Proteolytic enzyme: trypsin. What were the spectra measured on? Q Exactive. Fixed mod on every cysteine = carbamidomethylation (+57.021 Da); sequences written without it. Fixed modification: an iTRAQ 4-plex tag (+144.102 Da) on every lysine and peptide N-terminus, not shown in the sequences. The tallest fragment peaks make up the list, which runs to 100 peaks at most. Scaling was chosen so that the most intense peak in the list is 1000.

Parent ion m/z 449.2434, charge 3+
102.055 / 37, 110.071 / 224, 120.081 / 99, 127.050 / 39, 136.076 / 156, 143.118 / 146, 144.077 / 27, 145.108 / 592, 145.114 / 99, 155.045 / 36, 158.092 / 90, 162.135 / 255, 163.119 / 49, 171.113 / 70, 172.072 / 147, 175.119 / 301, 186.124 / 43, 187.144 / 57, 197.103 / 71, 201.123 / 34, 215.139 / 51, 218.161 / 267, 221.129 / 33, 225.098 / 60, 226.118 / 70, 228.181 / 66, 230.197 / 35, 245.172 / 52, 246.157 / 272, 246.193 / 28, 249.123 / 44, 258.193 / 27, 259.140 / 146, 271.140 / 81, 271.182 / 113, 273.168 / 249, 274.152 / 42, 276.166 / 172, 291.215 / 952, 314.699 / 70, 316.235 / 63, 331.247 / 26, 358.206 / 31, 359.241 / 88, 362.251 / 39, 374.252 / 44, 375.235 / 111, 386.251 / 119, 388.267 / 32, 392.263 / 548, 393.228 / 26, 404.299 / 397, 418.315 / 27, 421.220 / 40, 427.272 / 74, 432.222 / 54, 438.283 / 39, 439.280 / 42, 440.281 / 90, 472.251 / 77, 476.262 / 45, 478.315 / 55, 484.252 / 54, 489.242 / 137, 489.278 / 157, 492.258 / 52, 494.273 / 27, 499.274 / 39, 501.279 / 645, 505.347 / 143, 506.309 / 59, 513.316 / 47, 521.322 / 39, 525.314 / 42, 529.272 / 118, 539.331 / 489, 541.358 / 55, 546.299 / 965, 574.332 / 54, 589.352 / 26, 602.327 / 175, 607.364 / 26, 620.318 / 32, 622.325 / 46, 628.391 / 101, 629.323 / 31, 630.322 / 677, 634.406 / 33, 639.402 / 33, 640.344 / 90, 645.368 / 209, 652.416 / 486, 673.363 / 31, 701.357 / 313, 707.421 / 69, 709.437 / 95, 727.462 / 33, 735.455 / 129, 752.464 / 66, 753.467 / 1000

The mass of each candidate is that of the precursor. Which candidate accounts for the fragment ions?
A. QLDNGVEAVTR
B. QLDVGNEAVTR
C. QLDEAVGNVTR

QLDEAVGNVTR, option C.

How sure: very strong
Peaks accounted for:
y1: 175.12
y2: 276.17
y3: 375.24
y4: 489.28
y5: 546.30
y6: 645.37
b1: 273.17
b2: 386.25
b3: 501.28
b4: 630.32
b5: 701.36
y1-NH3: 158.09
y2-NH3: 259.14
y3-NH3: 358.21
y4-NH3: 472.25
y5-NH3: 529.27
b3-NH3: 484.25
a1: 245.17
a4: 602.33
precursor++: 673.36
internal VGN: 271.14
imm E: 102.06
tag ion: 145.11